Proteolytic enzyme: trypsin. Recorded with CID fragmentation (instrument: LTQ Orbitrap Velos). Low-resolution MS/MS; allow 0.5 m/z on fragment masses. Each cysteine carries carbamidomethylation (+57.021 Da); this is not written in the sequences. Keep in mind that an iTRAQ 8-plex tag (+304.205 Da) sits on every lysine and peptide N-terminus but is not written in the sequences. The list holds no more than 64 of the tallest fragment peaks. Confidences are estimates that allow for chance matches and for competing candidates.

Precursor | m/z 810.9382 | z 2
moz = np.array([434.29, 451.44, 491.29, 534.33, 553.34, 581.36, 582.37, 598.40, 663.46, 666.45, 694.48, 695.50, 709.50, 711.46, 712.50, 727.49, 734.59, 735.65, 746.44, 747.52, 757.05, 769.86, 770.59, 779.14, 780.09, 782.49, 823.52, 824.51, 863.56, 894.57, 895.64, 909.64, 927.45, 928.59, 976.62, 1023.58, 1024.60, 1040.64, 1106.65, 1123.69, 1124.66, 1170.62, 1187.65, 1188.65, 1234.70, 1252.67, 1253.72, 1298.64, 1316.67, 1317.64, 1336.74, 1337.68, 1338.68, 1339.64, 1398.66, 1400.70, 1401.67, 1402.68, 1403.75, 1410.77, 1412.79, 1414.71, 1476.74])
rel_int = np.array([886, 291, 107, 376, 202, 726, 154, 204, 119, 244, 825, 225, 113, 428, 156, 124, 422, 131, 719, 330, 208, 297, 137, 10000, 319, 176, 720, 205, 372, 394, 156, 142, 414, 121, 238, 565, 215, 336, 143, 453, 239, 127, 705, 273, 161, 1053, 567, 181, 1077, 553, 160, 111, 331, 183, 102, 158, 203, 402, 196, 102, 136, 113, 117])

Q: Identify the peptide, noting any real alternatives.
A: EFIEAEM(+15.99)K (confidence 0.99)

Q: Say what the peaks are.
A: 434.29 [b1], 451.44 [y1], 553.34 [a2], 598.40 [y2], 666.45 [a3], 694.48 [b3], 695.50 [b3 M+1], 727.49 [y3], 823.52 [b4], 824.51 [b4 M+1], 894.57 [b5], 895.64 [b5 M+1], 927.45 [y5], 928.59 [y5 M+1], 1040.64 [y6], 1187.65 [y7], 1188.65 [y7 M+1]

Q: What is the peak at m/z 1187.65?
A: That peak, m/z 1187.65, is y7: the last 7 residues (FIEAEMK), charge 1+.

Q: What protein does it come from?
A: proton-translocating NAD(P)(+) transhydrogenase (Nnt, A0A8I6A0P0, Rattus norvegicus), residues 350 to 357.